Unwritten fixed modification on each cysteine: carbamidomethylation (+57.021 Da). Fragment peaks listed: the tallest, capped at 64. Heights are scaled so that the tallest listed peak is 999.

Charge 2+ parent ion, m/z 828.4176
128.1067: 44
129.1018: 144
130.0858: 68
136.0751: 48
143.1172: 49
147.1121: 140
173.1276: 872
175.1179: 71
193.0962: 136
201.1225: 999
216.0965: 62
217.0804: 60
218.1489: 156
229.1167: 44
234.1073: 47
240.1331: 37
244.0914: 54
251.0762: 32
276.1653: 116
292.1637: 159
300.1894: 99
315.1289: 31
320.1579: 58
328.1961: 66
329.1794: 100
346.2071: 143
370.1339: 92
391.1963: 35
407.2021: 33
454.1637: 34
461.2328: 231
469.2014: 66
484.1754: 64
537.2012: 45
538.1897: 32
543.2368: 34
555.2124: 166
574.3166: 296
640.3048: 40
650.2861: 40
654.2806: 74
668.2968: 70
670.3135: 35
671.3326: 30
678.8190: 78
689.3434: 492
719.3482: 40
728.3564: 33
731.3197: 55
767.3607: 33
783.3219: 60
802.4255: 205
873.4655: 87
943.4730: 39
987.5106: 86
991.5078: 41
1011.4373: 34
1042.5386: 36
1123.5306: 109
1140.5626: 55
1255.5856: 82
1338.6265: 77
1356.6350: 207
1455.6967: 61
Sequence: TVVTDH[Oxidation]NAIDLDQAK (fairly high)
Modified residues: oxidation on H6
Theoretical neutral mass: 1654.8162 Da
Error: +2.7 ppm
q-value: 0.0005
Species: Phaeodactylum tricornutum
Measured neutral mass: 1654.821 Da
Order not fixed by the main ion series: T1-V2
Marked peaks: 147.11: y1 | 218.15: y2 | 346.21: y3 | 461.23: y4 | 574.32: y5 | 689.34: y6 | 802.43: y7 | 873.47: y8 | 987.51: y9 | 1140.56: y10 | 1255.59: y11 | 1356.64: y12 | 678.82: y12^2+ | 1455.70: y13 | 728.36: y13^2+ | 201.12: b2 | 300.19: b3 | 129.10: y1-H2O | 130.09: y1-NH3 | 328.20: y3-H2O | 329.18: y3-NH3 | 671.33: y6-H2O | 1123.53: y10-NH3 | 1338.63: y12-H2O | 670.31: y12-NH3^2+ | 719.35: y13-H2O^2+ | 173.13: a2 | 216.10: DQ-CO internal | 217.08: TD internal | 229.12: ID internal | 244.09: DQ internal | 315.13: DQA internal | 370.13: TDH[Oxidation] internal | 454.16: DH[Oxidation]NA internal | 469.20: VTDH[Oxidation] internal | 484.18: TDH[Oxidation]N internal

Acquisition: The biological material was derived from Phaeodactylum tricornutum. Conditions of this sample: material: cells. Enzyme used for proteolysis: trypsin. For these measurements the instrument was Q Exactive Plus.